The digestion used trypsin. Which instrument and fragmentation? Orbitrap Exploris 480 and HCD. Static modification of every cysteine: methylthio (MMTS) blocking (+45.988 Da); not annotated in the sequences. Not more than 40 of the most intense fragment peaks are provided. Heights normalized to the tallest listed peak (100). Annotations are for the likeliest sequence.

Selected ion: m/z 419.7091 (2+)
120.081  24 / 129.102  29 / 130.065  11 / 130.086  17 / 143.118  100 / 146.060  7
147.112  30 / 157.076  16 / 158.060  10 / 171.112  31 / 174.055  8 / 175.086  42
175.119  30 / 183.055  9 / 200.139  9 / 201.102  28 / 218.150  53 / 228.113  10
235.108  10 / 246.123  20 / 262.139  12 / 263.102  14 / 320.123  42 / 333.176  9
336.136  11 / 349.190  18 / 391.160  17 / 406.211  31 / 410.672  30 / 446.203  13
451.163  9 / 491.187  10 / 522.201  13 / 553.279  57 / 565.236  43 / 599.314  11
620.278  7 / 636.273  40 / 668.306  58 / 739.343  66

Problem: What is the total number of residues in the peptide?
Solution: It contains 8 residues.

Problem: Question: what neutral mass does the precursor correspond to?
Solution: Evaluating 2 × (m/z − 1.00728) gives 837.404 Da.

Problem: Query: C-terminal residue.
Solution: K (lysine).

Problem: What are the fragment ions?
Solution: 147.112 [y1] | 218.150 [y2] | 349.190 [y3] | 406.211 [y4] | 553.279 [y5] | 668.306 [y6] | 739.343 [y7] | 171.112 [b2] | 129.102 [y1-18] | 130.086 [y1-17] | 200.139 [y2-18] | 143.118 [a2] | 235.108 [internal DF-28] | 263.102 [internal DF] | 320.123 [internal DFG] | 336.136 [internal FGM] | 391.160 [internal ADFG] | 451.163 [internal DFGM] | 120.081 [immonium F]

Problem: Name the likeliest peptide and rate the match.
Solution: VADFGMAK [99%]

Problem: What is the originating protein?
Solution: Protein kinase domain-containing protein (Mp_7g09760, A0AAF6BXW0), residues 728 to 735; number of other genes with the same peptide: 5.